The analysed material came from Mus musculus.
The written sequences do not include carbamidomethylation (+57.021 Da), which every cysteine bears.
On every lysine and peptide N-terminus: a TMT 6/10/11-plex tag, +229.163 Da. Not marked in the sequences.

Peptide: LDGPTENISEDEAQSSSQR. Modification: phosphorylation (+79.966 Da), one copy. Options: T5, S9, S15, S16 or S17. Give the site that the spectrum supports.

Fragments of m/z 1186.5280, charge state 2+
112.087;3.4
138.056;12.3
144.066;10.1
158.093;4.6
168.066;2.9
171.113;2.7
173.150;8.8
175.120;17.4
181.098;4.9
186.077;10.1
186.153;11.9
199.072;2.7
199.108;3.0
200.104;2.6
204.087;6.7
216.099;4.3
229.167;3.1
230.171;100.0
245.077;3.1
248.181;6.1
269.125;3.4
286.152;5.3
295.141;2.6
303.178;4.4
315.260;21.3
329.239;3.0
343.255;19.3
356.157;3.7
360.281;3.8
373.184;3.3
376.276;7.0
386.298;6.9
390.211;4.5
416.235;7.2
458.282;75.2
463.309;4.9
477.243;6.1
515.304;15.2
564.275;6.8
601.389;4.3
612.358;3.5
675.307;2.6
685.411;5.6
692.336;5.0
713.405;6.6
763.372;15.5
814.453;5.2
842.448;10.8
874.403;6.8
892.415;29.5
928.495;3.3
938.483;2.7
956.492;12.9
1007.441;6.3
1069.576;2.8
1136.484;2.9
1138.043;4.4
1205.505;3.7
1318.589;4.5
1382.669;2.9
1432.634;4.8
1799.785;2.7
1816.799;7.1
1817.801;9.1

Agreement with b5 at 713.405, b6 at 842.448 and b7 at 956.492 is found for S9 but not for T5. A fit to y5 at 564.275, y7 at 763.372 and y8 at 892.415 is obtained with S9 and not with S15. Placement on S9 fits y5 at 564.275, y7 at 763.372 and y8 at 892.415; placement on S16 does not. Site: S9. Peptide: LDGPTENIS[+79.9663]EDEAQSSSQR.

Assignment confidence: very strong
Ions assigned:
112.09  Imm-R-NH3
158.09  y1-NH3
171.11  PT-CO internal
175.12  y1
181.10  PT-H2O internal
199.11  PT internal
200.10  AQ internal
216.10  QS internal
230.17  cleaved tag
245.08  ED internal
286.15  y2-NH3
303.18  y2
315.26  a1
343.26  b1
373.18  y3-NH3
390.21  y3
458.28  b2
477.24  y4
515.30  b3
564.28  y5
612.36  b4
675.31  y6-NH3
685.41  a5
692.34  y6
713.41  b5
763.37  y7
814.45  a6
842.45  b6
874.40  y8-H2O
892.42  y8
928.50  a7
938.48  b7-H2O
956.49  b7
1007.44  y9
1069.58  b8
1136.48  y10
1205.51  y11-H3PO4
1318.59  y12-H3PO4
1382.67  b11-H3PO4
1432.63  y13-H3PO4
1816.80  y17-H3PO4
1817.80  y17-H3PO4 isotope